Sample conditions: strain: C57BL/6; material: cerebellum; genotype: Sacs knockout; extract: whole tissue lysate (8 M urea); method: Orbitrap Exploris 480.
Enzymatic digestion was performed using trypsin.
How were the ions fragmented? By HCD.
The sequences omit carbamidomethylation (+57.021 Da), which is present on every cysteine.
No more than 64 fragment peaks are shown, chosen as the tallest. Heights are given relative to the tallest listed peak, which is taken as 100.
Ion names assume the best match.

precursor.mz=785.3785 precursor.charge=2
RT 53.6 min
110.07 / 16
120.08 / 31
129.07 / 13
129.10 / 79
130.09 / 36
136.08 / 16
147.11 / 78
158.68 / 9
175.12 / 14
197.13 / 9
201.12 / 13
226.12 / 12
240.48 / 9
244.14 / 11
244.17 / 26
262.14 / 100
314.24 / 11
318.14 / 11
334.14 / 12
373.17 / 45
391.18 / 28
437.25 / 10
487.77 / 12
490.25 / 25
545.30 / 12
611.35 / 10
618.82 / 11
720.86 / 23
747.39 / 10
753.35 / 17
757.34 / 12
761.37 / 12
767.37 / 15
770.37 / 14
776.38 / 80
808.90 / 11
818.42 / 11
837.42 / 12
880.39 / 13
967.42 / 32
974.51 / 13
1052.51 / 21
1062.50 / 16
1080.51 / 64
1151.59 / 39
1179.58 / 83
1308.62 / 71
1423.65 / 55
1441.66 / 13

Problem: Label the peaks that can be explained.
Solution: {"y1": 147.11, "y2": 262.14, "y3": 391.18, "y4": 490.25, "y8": 818.42, "y9": 974.51, "y9 2+": 487.77, "y11 2+": 618.82, "y13 2+": 720.86, "b3": 334.14, "b8": 880.39, "b9": 967.42, "b10": 1080.51, "b11": 1179.58, "b12": 1308.62, "b13": 1423.65, "y1-H2O": 129.10, "y1-NH3": 130.09, "y3-H2O": 373.17, "b10-H2O": 1062.50, "a10": 1052.51, "a11": 1151.59, "prec-H2O 2+": 776.38, "int(GA)": 129.07, "int(SI)": 201.12, "imm. F": 120.08}

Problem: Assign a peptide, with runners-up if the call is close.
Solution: EGFFDRGASIVEDK
P(correct): 0.99
Other contenders: none

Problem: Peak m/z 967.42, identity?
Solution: m/z 967.42 corresponds to b9, i.e. the first 9 residues (EGFFDRGAS), charge 1+.